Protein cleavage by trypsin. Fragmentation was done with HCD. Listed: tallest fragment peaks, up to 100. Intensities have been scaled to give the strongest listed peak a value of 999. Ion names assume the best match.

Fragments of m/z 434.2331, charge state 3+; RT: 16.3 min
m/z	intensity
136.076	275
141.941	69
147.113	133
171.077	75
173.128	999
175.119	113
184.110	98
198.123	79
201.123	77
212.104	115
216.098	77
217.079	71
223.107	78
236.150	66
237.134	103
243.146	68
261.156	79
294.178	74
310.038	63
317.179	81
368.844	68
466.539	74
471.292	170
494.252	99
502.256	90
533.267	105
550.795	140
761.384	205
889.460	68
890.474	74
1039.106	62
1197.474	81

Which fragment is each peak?
m/z 147.113: y1
m/z 173.128: a2
m/z 184.110: internal PN-CO
m/z 201.123: b2
m/z 212.104: internal PN
m/z 216.098: internal SQ
m/z 243.146: internal NK
m/z 502.256: y9(2+)
m/z 533.267: y5
m/z 550.795: y10(2+)
m/z 761.384: y7
m/z 889.460: y8

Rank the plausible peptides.
  SIPNKLDSQNGK - 0.99

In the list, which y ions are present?
y1, y5, y7, y8, y9 and y10.

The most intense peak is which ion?
It is a2 at m/z 173.128: the first 2 residues (SI), charge 1+, minus CO.

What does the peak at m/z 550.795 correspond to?
m/z 550.795 is due to y10(2+), that is, the last 10 residues (PNKLDSQNGK), charge 2+.